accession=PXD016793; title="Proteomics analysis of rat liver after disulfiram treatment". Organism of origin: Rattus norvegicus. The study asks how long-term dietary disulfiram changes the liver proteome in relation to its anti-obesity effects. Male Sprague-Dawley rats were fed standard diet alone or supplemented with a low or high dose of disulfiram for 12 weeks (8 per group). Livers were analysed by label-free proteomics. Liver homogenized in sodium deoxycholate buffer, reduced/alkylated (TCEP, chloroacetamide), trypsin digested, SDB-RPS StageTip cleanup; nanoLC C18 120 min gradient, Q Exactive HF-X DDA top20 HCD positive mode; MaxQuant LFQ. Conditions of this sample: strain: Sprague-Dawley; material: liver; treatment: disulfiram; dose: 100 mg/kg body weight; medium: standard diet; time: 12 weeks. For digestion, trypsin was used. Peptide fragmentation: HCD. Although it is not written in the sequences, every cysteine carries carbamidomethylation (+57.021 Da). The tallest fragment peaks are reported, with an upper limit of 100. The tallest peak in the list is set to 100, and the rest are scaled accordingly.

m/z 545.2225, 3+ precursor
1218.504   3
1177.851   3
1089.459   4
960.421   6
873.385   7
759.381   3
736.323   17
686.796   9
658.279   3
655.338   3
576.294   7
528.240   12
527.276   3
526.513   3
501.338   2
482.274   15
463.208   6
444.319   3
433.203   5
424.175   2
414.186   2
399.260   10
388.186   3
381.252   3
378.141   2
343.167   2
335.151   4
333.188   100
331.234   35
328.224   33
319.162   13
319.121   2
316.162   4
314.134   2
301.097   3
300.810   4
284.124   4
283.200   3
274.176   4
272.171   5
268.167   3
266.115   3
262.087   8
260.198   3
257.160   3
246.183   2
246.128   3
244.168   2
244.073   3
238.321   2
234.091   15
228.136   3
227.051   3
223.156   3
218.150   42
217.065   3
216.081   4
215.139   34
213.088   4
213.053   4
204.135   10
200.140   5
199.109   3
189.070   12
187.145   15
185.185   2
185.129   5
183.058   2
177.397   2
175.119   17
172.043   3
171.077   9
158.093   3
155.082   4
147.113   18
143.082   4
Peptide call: CTGPEESHCLQCR - almost certain
Elemental formula: C62H100N22O24S3; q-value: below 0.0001; From protein: Protein disulfide isomerase Creld1 (Creld1, Q4V7F2); Position in protein: 221-233
Peak identities: y(1)-NH3 = 158.09; y(1) = 175.12; a(2) = 234.09; b(2)-H2O = 244.07; b(2) = 262.09; b(3)-H2O = 301.10; y(2) = 335.15; y(3) = 463.21; y(4) = 576.29; y(10)++ = 658.28; y(11)++ = 686.80; y(5) = 736.32; y(6) = 873.39; y(7) = 960.42; y(8) = 1089.46; y(9) = 1218.50